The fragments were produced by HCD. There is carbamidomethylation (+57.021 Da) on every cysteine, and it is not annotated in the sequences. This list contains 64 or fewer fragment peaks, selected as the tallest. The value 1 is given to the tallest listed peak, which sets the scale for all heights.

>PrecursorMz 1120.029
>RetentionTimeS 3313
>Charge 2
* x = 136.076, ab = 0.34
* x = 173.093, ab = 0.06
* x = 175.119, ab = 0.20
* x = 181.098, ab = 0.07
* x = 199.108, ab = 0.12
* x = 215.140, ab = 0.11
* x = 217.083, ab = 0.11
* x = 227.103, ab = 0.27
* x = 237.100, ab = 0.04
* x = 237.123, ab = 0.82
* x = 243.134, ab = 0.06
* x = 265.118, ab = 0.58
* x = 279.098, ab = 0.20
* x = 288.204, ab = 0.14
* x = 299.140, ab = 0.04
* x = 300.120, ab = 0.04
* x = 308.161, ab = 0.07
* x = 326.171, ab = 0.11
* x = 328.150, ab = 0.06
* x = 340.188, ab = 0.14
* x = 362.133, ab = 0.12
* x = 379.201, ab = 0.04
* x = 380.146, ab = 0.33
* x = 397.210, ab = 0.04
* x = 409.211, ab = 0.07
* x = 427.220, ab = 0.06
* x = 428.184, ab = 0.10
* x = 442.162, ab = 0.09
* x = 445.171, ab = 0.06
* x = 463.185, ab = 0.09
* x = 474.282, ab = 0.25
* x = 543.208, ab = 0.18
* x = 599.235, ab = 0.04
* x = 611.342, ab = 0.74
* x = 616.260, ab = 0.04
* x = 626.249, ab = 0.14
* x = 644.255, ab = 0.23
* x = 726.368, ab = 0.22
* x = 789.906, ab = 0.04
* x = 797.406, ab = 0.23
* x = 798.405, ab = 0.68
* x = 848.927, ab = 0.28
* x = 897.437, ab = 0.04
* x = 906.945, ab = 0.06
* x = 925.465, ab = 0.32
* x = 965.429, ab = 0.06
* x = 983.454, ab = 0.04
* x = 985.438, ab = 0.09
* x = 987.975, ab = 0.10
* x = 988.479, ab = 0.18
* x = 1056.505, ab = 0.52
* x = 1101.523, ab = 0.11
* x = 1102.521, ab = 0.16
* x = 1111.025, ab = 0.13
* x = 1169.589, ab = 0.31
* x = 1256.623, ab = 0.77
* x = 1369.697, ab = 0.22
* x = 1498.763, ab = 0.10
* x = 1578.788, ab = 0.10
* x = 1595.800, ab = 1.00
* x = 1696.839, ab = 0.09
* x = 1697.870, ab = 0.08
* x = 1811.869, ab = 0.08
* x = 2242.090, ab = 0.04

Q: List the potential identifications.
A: TYYDTPELSLMQADHWLR, secure

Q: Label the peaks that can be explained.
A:
m/z 136.08: immonium Y
m/z 175.12: y(1)
m/z 181.10: int. TP-H2O
m/z 199.11: int. TP
m/z 215.14: int. EL-CO
m/z 217.08: int. DT
m/z 227.10: int. PE
m/z 237.12: a(2)
m/z 243.13: int. EL
m/z 265.12: b(2)
m/z 279.10: int. YD
m/z 288.20: y(2)
m/z 328.15: int. TPE
m/z 340.19: int. PEL
m/z 362.13: int. YDT-H2O
m/z 380.15: int. YDT
m/z 427.22: int. PELS
m/z 428.18: b(3)
m/z 442.16: int. YYD
m/z 474.28: y(3)
m/z 543.21: b(4)
m/z 611.34: y(4)
m/z 616.26: a(5)
m/z 626.25: b(5)-H2O
m/z 644.26: b(5)
m/z 726.37: y(5)
m/z 797.41: y(6)
m/z 798.41: y(13)^2+
m/z 848.93: y(14)^2+
m/z 897.44: y(15)-H2O^2+
m/z 925.47: y(7)
m/z 965.43: b(8)-H2O
m/z 987.98: y(16)^2+
m/z 988.48: y(16)^2+ iso1
m/z 1056.51: y(8)
m/z 1111.03: precursor-H2O^2+
m/z 1169.59: y(9)
m/z 1256.62: y(10)
m/z 1369.70: y(11)
m/z 1578.79: y(13)-NH3
m/z 1595.80: y(13)
m/z 1696.84: y(14)
m/z 1811.87: y(15)

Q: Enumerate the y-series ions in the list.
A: y1, y2, y3, y4, y5, y6, y7, y8, y9, y10, y11, y13, y14, y15 and y16.

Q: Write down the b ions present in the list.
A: b2, b3, b4 and b5.